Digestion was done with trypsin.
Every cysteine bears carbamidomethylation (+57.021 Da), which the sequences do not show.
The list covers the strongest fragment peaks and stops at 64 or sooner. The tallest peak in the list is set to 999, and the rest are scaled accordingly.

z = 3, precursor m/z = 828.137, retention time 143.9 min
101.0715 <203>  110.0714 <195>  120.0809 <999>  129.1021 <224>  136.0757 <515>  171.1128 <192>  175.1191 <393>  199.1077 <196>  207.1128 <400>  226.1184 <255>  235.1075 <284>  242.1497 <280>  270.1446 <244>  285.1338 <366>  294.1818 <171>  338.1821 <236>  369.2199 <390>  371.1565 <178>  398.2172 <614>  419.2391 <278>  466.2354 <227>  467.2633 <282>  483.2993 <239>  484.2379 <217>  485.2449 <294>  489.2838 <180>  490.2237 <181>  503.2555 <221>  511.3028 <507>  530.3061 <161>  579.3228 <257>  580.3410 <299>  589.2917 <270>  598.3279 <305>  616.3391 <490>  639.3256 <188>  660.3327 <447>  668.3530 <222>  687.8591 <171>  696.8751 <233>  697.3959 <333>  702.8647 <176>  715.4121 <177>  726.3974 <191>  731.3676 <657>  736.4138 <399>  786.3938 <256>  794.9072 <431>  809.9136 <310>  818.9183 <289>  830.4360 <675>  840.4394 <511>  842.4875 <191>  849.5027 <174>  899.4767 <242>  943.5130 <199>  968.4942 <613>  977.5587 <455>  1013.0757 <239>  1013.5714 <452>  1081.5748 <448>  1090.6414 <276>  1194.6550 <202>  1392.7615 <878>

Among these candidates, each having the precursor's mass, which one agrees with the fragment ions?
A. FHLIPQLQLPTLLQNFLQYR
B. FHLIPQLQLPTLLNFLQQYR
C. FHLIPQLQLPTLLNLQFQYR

A fits best.

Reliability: firm
Ion assignments: 120.0809 = immonium F | 1392.7615 = y11 | 398.2172 = b3 | 968.4942 = y7 | 136.0757 = immonium Y | 840.4394 = y6 | 511.3028 = b4 | 977.5587 = b8 | 1081.5748 = y8 | 736.4138 = b6 | 175.1191 = y1 | 285.1338 = b2 | 580.3410 = PQLQL internal | 467.2633 = PQLQ internal | 242.1497 = QL internal | 1090.6414 = b9 | 579.3228 = y4 | 226.1184 = PQ internal | 338.1821 = y2 | 696.8751 = y11²⁺ | 466.2354 = y3 | 101.0715 = immonium Q | 1194.6550 = y9 | 199.1077 = PT internal | 110.0714 = immonium H | 171.1128 = PT-CO internal | 726.3974 = y5 | 489.2838 = b8²⁺ | 849.5027 = b7